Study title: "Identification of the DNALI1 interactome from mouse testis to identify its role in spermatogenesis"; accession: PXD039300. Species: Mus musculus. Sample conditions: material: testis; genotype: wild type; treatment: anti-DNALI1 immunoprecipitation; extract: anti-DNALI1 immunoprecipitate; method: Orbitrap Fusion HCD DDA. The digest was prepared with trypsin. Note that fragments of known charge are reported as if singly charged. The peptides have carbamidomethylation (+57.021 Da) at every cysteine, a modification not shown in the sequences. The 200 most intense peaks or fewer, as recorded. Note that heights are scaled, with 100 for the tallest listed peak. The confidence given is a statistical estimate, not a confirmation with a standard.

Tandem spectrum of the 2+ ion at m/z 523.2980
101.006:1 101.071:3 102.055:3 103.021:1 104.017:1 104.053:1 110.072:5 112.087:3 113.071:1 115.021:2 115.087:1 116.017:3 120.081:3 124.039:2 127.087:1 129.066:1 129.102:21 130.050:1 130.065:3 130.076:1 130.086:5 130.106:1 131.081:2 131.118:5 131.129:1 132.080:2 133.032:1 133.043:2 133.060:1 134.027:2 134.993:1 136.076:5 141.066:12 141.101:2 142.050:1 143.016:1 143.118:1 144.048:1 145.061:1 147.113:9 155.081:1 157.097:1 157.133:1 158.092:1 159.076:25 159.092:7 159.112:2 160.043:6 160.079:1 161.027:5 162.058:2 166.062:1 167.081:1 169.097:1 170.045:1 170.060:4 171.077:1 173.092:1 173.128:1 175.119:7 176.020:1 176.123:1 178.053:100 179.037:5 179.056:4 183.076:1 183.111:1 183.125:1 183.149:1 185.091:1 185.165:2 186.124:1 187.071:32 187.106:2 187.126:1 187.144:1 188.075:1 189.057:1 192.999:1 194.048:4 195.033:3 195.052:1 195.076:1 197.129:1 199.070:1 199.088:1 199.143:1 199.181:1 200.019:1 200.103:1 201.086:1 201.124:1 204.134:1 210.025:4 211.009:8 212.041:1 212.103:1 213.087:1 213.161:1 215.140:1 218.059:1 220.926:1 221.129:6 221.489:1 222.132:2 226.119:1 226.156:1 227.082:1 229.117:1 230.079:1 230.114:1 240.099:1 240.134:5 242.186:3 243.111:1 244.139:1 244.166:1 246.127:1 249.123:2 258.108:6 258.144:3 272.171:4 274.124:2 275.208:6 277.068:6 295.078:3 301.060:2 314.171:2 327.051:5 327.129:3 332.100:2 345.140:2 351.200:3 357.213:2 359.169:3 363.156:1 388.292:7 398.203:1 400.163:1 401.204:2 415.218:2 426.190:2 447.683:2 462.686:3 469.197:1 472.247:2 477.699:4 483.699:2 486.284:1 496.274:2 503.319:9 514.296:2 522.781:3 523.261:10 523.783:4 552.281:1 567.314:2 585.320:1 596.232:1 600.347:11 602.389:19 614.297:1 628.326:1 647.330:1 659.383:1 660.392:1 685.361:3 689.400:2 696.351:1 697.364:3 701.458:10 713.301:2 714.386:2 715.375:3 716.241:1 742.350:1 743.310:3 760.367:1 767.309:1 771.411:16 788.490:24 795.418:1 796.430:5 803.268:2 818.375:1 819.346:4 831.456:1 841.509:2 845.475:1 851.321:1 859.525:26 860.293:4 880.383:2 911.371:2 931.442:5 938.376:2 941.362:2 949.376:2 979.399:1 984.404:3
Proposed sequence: GEASVVDLKK
Confidence: 0.99
Lower-ranked matches: none
Modifications: none; Molecular formula: C45H80N12O16; Intensity explained: 33%; Protein match: Dual specificity calcium/calmodulin-dependent 3',5'-cyclic nucleotide phosphodiesterase 1C (Pde1c, Q64338); Neutral mass: 1044.581 Da; Order taken from the database: G1-E2
Interpreted peaks:
102.06  immonium E
129.10  y(1)-H2O
130.09  y(1)-NH3
147.11  y(1)
159.08  a(2)
187.07  b(2)
230.11  a(3)
240.10  b(3)-H2O
240.13  internal-ASV-H2O
258.11  b(3)
258.14  internal-ASV
275.21  y(2)
314.17  internal-VVD
327.13  b(4)-H2O
345.14  b(4)
357.21  internal-DLK
388.29  y(3)
401.20  internal-SVVD
503.32  y(4)
514.30  parent-H2O++
602.39  y(5)
701.46  y(6)
788.49  y(7)
841.51  y(8)-H2O
859.53  y(8)